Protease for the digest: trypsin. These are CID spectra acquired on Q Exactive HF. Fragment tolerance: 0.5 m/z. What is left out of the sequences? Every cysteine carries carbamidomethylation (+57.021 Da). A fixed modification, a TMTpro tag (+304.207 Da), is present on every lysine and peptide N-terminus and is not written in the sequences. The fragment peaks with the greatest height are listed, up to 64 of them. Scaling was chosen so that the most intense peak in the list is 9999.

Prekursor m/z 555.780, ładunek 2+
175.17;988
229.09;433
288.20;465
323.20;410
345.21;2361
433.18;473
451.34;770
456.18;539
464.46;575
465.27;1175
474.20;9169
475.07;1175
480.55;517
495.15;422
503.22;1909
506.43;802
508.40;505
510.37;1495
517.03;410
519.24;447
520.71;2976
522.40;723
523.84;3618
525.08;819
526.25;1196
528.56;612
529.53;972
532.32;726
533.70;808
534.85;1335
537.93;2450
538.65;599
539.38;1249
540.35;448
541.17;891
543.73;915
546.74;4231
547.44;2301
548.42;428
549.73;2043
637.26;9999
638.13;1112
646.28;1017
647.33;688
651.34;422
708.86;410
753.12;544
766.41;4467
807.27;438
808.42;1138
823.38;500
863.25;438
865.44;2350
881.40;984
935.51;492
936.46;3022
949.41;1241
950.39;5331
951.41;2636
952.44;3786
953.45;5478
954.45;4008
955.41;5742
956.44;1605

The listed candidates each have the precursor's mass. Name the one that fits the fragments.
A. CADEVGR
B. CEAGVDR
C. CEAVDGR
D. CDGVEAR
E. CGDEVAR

E, peptide CGDEVAR. Matches among the b and y ions: 7 for A, 6 for B, 6 for C, 8 for D and 11 for E.

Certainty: 95%
Peak identities:
- b3, 637.26
- y4, 474.20
- b4, 766.41
- precursor-H2O^2+, 546.74
- b6, 936.46
- y3, 345.21
- b5, 865.44
- b1, 465.27
- y4 iso1, 475.07
- b3 iso1, 638.13
- y6, 646.28
- y1, 175.17
- b2, 522.40
- y4-H2O, 456.18
- y2-NH3, 229.09